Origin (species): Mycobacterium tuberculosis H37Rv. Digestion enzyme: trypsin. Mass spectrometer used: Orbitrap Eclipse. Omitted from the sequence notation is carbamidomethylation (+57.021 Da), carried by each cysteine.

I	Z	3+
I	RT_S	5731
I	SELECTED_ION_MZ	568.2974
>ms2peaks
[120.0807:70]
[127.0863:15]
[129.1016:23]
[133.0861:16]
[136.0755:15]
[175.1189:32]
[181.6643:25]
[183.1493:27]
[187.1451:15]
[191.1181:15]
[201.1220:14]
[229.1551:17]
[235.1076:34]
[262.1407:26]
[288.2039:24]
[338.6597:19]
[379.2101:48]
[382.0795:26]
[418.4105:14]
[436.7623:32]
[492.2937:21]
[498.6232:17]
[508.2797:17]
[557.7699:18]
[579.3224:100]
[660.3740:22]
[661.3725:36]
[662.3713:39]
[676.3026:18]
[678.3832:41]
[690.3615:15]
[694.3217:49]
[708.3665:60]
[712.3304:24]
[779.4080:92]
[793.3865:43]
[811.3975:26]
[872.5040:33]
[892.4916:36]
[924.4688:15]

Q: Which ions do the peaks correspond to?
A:
m/z 175.12: y1
m/z 379.21: y3
m/z 492.29: y4
m/z 579.32: y5
m/z 708.37: y6
m/z 779.41: y7
m/z 892.49: y8
m/z 712.33: b7
m/z 811.40: b8
m/z 924.47: b9
m/z 690.36: y6-H2O
m/z 694.32: b7-H2O
m/z 793.39: b8-H2O
m/z 201.12: internal SL
m/z 120.08: immonium F

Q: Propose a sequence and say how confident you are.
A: VHDTATSVLAESLGFR (high)

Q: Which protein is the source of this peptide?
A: Probable histone acetyltransferase Rv0428c (Rv0428c, P96274), residues 269 to 284.

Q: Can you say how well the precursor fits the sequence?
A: By calculation the m/z is 568.2968, which means an error of +1.0 ppm.